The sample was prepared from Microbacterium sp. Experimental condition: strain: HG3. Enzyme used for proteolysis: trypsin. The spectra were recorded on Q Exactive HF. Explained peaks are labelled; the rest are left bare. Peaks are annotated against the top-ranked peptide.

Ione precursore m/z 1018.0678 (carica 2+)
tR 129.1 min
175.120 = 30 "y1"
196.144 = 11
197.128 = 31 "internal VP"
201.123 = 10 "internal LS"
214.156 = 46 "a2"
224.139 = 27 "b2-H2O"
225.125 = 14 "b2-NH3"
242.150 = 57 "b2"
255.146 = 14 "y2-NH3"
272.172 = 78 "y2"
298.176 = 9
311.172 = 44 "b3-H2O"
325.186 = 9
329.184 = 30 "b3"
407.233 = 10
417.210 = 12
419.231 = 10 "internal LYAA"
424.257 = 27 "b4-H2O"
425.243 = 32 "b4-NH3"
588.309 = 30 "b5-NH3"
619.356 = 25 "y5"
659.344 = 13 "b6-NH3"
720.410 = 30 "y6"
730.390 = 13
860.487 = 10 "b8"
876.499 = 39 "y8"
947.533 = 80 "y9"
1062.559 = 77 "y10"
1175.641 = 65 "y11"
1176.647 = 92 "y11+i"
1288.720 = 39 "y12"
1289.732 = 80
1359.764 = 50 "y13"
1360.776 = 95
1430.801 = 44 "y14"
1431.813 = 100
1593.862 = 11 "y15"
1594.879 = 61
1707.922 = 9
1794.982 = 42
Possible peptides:
  QLSLYAALIDAGVTTFVPR (confidence 0.99)
Theoretical neutral mass: 2034.1150 Da | Mass error: +3.0 ppm | Explained intensity: 70% | Bonds covered: 14 of 18 | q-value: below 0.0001 | From protein: Glutamate--tRNA ligase (gltX, A0A4Y4B246) | Stretches of unproven order: Q1-L2, G12-V13, T15-V17